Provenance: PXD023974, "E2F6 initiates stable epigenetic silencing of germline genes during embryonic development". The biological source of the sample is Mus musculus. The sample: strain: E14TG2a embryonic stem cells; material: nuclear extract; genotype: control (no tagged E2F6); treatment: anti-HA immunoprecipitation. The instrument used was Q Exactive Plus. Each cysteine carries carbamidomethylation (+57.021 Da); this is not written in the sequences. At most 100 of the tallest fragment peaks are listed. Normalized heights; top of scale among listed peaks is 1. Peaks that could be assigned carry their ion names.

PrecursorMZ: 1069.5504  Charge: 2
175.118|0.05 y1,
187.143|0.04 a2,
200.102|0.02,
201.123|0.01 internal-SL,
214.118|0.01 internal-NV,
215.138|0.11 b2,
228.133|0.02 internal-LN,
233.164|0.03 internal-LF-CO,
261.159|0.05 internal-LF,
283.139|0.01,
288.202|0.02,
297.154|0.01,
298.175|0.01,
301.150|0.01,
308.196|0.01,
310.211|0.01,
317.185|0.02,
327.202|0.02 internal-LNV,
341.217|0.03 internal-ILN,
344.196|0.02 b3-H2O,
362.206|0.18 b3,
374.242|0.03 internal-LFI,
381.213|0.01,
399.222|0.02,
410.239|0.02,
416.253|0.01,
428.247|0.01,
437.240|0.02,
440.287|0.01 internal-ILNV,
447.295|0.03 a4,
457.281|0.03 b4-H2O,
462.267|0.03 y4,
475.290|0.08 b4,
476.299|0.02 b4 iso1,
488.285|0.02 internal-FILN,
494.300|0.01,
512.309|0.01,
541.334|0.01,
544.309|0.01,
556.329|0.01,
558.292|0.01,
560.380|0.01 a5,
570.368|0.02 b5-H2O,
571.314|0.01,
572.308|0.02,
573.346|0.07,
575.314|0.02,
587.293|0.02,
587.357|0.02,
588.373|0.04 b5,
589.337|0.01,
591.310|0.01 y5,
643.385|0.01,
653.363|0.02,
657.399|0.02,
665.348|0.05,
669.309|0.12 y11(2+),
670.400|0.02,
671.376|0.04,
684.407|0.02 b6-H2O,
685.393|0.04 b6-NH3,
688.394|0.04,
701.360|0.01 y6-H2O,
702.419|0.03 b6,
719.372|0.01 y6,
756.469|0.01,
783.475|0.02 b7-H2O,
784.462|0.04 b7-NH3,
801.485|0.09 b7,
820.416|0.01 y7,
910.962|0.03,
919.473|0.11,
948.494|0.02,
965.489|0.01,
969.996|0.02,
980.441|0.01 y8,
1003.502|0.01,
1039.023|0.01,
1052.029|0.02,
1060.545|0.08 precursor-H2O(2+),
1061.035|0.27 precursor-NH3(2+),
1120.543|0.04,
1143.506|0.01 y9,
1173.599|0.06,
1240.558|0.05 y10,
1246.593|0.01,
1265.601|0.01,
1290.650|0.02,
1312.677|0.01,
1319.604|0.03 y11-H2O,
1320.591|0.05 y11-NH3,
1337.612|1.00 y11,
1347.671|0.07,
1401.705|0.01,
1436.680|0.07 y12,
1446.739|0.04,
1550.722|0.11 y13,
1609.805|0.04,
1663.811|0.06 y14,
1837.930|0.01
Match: TLFILNVPPYCTQESLSR, probability 99%
Mods: only the fixed ones
Chemical formula: C96H152N24O29S
Calculated monoisotopic mass: 2137.0878 Da
Precursor error: -0.7 ppm
Protein's organism: Mus musculus
Observed mass: 2137.086 Da